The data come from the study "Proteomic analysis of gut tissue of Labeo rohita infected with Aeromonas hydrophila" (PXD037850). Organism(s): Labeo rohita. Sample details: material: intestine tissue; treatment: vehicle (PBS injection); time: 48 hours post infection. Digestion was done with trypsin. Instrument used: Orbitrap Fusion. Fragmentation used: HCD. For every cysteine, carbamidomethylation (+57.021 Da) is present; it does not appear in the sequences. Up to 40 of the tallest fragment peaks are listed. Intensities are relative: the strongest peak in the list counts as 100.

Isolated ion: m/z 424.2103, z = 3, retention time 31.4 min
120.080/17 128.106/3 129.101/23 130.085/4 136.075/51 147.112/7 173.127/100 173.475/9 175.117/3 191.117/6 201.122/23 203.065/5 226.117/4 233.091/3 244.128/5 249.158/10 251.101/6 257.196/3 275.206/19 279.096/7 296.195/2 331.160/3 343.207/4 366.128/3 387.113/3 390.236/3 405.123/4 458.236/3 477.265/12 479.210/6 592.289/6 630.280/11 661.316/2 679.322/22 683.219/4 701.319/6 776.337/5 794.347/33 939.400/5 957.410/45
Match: ISIYDSDSDKK
Confidence: 99%
Other contenders: none in contention
Modifications: none; Molecular formula: C54H87N13O22; Monoisotopic mass: 1269.6089 Da; Precursor error: +0.2 ppm; Explained intensity: 82%; Backbone bonds with an ion: 9 of 10; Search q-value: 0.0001; Residues whose order the peaks leave open: I1-S2
Fragment ions: y1-H2O (129.101), y1-NH3 (130.085), imm Y (136.075), y1 (147.112), a2 (173.127), b2 (201.122), int(DS) (203.065), int(DK) (244.128), int(YD-CO) (251.101), y2-H2O (257.196), y2 (275.206), int(YD) (279.096), b3-H2O (296.195), y6-H2O(2+) (331.160), int(YDS) (366.128), y3 (390.236), int(DSDS) (405.123), b4 (477.265), y8(2+) (479.210), b5 (592.289), b6-H2O (661.316), b6 (679.322), b7-H2O (776.337), b7 (794.347), y8-H2O (939.400), y8 (957.410)